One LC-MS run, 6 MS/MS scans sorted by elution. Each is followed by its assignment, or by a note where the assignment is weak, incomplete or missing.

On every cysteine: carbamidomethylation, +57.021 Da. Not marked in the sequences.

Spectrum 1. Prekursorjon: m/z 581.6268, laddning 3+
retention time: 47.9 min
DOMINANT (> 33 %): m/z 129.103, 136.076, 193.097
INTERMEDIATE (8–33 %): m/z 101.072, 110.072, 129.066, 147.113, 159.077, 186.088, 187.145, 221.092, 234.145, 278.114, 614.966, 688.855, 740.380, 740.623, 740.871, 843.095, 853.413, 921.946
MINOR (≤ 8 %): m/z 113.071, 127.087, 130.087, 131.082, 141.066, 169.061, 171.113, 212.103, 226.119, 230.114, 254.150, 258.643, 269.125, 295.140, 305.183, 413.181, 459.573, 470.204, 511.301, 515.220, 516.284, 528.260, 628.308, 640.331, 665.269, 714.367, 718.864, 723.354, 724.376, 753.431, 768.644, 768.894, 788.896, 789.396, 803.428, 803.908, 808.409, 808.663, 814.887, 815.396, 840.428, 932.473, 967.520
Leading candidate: no reliable match

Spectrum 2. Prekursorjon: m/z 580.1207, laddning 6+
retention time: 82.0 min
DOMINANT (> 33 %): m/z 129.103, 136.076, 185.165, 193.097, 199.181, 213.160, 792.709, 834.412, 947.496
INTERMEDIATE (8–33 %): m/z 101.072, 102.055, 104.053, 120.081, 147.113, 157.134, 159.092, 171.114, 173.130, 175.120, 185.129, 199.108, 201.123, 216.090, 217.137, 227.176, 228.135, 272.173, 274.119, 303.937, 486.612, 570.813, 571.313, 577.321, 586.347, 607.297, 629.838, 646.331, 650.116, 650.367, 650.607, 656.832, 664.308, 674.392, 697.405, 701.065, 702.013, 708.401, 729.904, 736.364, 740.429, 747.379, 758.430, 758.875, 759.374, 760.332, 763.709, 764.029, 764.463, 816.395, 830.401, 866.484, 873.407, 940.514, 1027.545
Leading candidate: not identified

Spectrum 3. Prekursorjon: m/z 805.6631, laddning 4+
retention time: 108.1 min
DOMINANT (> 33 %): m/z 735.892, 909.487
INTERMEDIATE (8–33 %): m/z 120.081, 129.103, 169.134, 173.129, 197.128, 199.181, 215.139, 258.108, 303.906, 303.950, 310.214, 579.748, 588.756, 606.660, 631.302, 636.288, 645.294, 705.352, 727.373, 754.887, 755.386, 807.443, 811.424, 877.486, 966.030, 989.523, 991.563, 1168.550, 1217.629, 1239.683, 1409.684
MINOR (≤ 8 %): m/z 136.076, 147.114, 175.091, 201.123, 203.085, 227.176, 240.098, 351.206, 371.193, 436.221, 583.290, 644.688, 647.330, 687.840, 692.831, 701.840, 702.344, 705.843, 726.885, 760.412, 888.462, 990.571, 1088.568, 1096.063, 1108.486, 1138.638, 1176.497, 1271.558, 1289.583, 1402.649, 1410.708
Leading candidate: AMESHKDEFTIIPVLVGALSESKEQEFGK
Confidence: highly likely
Mods: none
Formula: C143H227N35O47S
Precursor mass error: +2.0 ppm
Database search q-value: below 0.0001
Species: Mus musculus
Identified fragments: 120.081 = immonium F, 129.103 = y1-H2O, 147.114 = y1, 169.134 = PV-CO internal, 173.129 = LS-CO internal, 175.091 = a2, 197.128 = PV internal, 199.181 = II-CO internal, 201.123 = LS internal, 203.085 = b2, 215.139 = TI internal, 227.176 = II internal, 240.098 = EQ-H2O internal, 258.108 = EQ internal, 310.214 = IPV internal, 351.206 = y3, 579.748 = b10-H2O(2+), 588.756 = b10(2+), 606.660 = y17(3+), 636.288 = b11-H2O(2+), 645.294 = b11(2+), 692.831 = b12-H2O(2+), 701.840 = b12(2+), 702.344 = b12(2+) isotope, 705.352 = y13(2+), 754.887 = y14(2+), 755.386 = y14(2+) isotope, 811.424 = y15(2+), 909.487 = y17(2+), 966.030 = y18(2+), 1168.550 = y10, 1176.497 = b10, 1271.558 = b11-H2O, 1289.583 = b11, 1402.649 = b12, 1409.684 = y13

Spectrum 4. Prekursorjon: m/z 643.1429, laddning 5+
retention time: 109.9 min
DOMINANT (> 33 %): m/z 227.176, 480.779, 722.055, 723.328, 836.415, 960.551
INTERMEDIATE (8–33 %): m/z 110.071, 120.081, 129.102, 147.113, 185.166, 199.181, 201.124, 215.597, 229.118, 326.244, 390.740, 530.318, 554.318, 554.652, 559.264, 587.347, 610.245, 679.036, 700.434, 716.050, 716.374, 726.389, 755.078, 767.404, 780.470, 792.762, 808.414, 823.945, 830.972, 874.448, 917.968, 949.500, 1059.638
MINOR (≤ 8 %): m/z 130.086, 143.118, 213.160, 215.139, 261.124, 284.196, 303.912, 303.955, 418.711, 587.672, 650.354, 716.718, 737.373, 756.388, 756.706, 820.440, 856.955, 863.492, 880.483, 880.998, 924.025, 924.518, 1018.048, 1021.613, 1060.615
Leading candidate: LHDEDLLLVEGMSVPKDEAVGALHLIQAAK
Confidence: highly likely
Mods: none
Formula: C142H235N37O45S
Precursor mass error: -5.5 ppm
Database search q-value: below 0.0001
Species: Mus musculus
Identified fragments: 110.071 = immonium H, 129.102 = y1-H2O, 130.086 = y1-NH3, 147.113 = y1, 201.124 = y2-NH3, 326.244 = LLV internal, 390.740 = y7(2+), 418.711 = b7(2+), 554.318 = y16(3+), 554.652 = y16(3+) isotope, 587.347 = y17(3+), 610.245 = b5, 679.036 = y20(3+), 722.055 = y21(3+), 723.328 = b6, 755.078 = y22(3+), 780.470 = y7, 792.762 = y23(3+), 830.972 = y16(2+), 836.415 = b7, 924.025 = y18(2+), 949.500 = b8, 1018.048 = y20(2+), 1021.613 = y10

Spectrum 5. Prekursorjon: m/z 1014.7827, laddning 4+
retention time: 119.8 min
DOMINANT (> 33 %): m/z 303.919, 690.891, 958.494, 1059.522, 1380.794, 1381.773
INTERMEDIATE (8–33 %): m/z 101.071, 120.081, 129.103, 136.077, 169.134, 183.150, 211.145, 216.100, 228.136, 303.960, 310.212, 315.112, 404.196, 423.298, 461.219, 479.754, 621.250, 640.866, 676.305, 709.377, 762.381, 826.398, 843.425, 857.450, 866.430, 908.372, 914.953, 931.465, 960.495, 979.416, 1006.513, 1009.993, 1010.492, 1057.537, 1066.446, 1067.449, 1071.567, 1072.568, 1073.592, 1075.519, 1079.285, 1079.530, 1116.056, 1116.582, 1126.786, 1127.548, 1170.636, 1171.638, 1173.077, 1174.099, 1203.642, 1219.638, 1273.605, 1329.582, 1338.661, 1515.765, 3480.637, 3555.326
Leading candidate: EKEYLQTLHFDTLLDDGVINMSIPIVLPVSADDKAR
Confidence: highly likely
Mods: none
Formula: C181H291N45O58S
Precursor mass error: +2.3 ppm
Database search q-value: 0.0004
Species: Mus musculus
Identified fragments: 101.071 = immonium Q, 120.081 = immonium F, 136.077 = immonium Y, 310.212 = PIV internal, 423.298 = IPIV internal, 479.754 = y9(2+), 690.891 = y13(2+), 762.381 = y7, 843.425 = y8-H2O, 857.450 = b14-H2O(2+), 914.953 = b15-H2O(2+), 958.494 = y9, 1009.993 = b17(2+), 1010.492 = b17(2+) isotope, 1059.522 = b18(2+), 1071.567 = y10, 1072.568 = y10 isotope, 1116.056 = b19(2+), 1170.636 = y11, 1171.638 = y11 isotope, 1173.077 = b20(2+), 1219.638 = y23(2+), 1273.605 = b22-NH3(2+), 1338.661 = b23(2+), 1380.794 = y13

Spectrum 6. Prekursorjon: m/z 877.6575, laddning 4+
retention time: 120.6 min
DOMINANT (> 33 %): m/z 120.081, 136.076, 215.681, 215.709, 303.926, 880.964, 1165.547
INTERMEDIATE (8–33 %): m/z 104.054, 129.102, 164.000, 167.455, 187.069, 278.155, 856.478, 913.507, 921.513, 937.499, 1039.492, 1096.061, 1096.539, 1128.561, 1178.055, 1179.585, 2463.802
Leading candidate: no peptide assigned

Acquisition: The sample comes from Mus musculus. Conditions of this sample: genotype: wild type; health: healthy. For digestion, trypsin was used. Tandem mass spectra were obtained on Q Exactive HF-X by means of HCD fragmentation.